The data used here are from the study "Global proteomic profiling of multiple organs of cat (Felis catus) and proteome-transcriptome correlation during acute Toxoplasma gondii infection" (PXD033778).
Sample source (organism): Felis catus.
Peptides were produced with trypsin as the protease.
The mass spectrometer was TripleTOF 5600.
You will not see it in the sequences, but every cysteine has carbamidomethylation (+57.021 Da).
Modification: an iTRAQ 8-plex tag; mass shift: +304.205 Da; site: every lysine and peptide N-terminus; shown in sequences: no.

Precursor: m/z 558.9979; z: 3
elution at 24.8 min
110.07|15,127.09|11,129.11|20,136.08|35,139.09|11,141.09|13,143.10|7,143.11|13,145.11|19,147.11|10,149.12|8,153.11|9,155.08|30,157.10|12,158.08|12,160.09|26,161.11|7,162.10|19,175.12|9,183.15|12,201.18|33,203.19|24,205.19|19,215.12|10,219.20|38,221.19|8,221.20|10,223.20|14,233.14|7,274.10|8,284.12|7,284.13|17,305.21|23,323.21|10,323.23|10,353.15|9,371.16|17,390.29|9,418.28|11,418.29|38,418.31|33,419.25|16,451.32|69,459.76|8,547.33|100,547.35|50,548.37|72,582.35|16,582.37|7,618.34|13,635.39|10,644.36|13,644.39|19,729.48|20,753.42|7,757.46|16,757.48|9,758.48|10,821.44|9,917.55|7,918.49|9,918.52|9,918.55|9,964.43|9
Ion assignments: 451.32 is y1, 548.37 is y2, 635.39 is y3, 918.52 is y6, 459.76 is y6^2+, 418.29 is b1, 547.33 is b2, 644.39 is b3, 757.48 is b4, 390.29 is a1, 729.48 is a4, 274.10 is int. GES, 305.21 is cleaved tag
Matches:
1. IEPIPGESPK [99%]
Modified residues: only the fixed ones | Formula: C62[13C]14H127N17[15N]2O22 | Mass error: -5.6 ppm | Matched intensity: 34% | Backbone bonds with an ion: 7 of 9 | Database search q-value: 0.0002 | Source protein: Eukaryotic translation initiation factor 5B (EIF5B, A0ABI7W3M4) | Protein positions: 1160-1169 | Taxon: Felis catus | Residues whose order the peaks leave open: P5-E7